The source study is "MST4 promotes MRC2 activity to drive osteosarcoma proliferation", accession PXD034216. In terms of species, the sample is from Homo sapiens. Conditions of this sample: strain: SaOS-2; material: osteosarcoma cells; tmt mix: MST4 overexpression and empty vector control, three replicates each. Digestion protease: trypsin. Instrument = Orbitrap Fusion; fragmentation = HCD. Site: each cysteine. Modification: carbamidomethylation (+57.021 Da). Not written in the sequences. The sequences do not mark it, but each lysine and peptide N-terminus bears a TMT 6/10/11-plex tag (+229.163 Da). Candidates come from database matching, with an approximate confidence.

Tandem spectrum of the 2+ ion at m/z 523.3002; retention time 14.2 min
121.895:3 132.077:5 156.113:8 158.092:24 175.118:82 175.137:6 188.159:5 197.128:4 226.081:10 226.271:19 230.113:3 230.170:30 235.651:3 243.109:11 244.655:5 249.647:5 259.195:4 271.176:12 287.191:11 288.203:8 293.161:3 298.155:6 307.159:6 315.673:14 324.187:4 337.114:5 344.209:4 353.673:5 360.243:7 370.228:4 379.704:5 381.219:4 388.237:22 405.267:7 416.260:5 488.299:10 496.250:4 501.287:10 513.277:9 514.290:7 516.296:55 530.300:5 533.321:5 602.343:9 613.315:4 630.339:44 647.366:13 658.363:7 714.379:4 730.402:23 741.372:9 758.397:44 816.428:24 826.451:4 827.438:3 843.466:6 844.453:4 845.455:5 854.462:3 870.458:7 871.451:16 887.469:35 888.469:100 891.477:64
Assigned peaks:
175.118: y_1 +R
288.203: y_2 +L
416.260: y_3 +Q
530.300: y_4 +N
658.363: y_5 +Q
287.191: b_1 +G
388.237: b_2 +T
516.296: b_3 +Q
630.339: b_4 +N
758.397: b_5 +Q
158.092: y_1-NH3
271.176: y_2-NH3
513.277: y_4-NH3
370.228: b_2-H2O
613.315: b_4-NH3
741.372: b_5-NH3
854.462: b_6-NH3
259.195: a_1
360.243: a_2
488.299: a_3
602.343: a_4
730.402: a_5
514.290: p-H2O^2+
230.113: internal TQ
243.109: internal QN
230.170: tag ion
Peptide: GTQNQLR (confidence 99%)
Formula: C40[13C]4H77N14[15N]O14 | Intensity explained: 51% | Backbone bonds with an ion: 6 of 6 | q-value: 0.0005 | Protein: Zinc finger RNA-binding protein (ZFR, Q96KR1) | Location: 377-383 | Order not fixed by the main ion series: none